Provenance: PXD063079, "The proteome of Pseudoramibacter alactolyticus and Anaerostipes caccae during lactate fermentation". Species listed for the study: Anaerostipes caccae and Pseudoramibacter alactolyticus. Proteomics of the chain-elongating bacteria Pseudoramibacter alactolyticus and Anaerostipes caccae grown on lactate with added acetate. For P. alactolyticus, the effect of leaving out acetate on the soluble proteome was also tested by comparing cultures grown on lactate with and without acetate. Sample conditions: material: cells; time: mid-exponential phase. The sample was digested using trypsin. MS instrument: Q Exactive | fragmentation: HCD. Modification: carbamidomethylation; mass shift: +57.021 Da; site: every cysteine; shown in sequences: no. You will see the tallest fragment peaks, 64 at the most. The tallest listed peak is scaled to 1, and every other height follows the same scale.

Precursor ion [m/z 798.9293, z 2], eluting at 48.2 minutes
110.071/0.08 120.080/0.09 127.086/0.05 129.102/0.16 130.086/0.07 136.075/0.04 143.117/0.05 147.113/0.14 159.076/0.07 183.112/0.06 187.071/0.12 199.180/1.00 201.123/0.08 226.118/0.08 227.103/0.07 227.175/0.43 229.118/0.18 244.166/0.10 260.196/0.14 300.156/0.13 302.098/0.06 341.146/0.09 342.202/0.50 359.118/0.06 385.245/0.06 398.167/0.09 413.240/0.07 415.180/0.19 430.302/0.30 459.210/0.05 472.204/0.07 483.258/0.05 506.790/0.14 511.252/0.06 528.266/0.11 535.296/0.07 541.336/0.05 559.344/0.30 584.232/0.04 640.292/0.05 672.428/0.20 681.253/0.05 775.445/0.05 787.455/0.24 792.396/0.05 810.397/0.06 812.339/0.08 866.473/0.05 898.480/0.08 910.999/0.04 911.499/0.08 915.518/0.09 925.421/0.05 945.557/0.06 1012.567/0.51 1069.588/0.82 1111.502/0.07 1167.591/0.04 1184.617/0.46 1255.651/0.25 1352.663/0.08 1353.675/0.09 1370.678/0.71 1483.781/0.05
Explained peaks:
y1-H2O: 129.102
y1-NH3: 130.086
y1: 147.113
int(DA-CO): 159.076
int(DA): 187.071
a2: 199.180
int(LD-CO): 201.123
int(PQ): 226.118
b2: 227.175
int(LD): 229.118
y2: 260.196
int(LDA): 300.156
int(DAD): 302.098
int(PQD): 341.146
b3: 342.202
int(DADG): 359.118
a4: 385.245
int(DGPQ): 398.167
b4: 413.240
int(LDAD): 415.180
y4: 430.302
y9++: 506.790
b5: 528.266
y10++: 535.296
y5-H2O: 541.336
y5: 559.344
int(PQDIEG): 640.292
y6: 672.428
y7: 787.455
b8: 810.397
y8-NH3: 898.480
y8: 915.518
b9: 925.421
y9: 1012.567
y10: 1069.588
y11-NH3: 1167.591
y11: 1184.617
y12: 1255.651
y13-H2O: 1352.663
y13-H2O 13C: 1353.675
y13: 1370.678
Best match: ILDADGPQDIEGLLK
Est. probability: 99%
Chemical formula: C70H117N17O25; Share of listed intensity explained: 86%; From protein: Thymidine kinase (HMP0721_0805, E6MFP4); Residues: 90-104; Observed mass: 1595.844 Da; Stretches of unproven order: G12-L13